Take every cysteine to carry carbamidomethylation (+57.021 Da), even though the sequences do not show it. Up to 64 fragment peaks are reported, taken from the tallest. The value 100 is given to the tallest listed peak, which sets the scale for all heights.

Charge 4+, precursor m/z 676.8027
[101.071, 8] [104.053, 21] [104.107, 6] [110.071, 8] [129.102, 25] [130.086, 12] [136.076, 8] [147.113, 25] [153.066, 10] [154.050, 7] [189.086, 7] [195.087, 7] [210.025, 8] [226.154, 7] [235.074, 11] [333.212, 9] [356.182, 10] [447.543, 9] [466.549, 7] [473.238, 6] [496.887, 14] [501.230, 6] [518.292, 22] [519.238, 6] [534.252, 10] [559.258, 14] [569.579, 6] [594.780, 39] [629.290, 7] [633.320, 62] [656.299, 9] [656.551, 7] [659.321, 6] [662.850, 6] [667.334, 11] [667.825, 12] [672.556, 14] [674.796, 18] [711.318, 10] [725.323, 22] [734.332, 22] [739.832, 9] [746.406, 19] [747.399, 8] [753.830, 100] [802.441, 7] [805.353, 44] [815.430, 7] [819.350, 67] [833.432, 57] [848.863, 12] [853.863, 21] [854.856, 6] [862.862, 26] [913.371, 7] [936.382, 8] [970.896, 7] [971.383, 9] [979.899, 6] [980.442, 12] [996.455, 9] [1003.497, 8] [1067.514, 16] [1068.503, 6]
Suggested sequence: GRSGGSEGRCLACTGMSM(+15.99)SLDGQSVK (prob. 99%)
Mods: oxidation on M18
Calculated monoisotopic mass: 2703.1833 Da
Bond coverage: 13 of 25
Source protein: Disks large-associated protein 3 (DLGAP3, O95886)
Residues: 303-328
Observed mass: 2703.182 Da
Residues whose order the peaks leave open: G1-L11, G22-Q23, S24-V25
Peak annotations: [(101.071, "imm(Q)"), (104.053, "imm(M)"), (129.102, "y1-H2O+"), (130.086, "y1-NH3+"), (147.113, "y1+"), (235.074, "internal-SM(+15.99)"), (333.212, "y3+"), (518.292, "y5+"), (534.252, "y10++"), (559.258, "b11++"), (594.780, "b12++"), (633.320, "y6+"), (674.796, "b13++"), (725.323, "b14++"), (746.406, "y7+"), (753.830, "b15++"), (815.430, "y8-H2O+"), (819.350, "b16++"), (833.432, "y8+"), (853.863, "b17-H2O++"), (862.862, "b17++"), (936.382, "b18++"), (970.896, "b19-H2O++"), (971.383, "b19-NH3++"), (979.899, "b19++")]

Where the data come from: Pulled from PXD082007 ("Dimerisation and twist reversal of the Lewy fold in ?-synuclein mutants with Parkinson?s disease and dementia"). The sample was sourced from Homo sapiens. Conditions of this sample: material: brain; extract: sarkosyl-insoluble fraction; clinical group: Parkinson's disease; method: label-free LC-MS/MS, Q Exactive Plus. Proteins were subjected to digestion with trypsin. For these spectra the fragmentation method was HCD.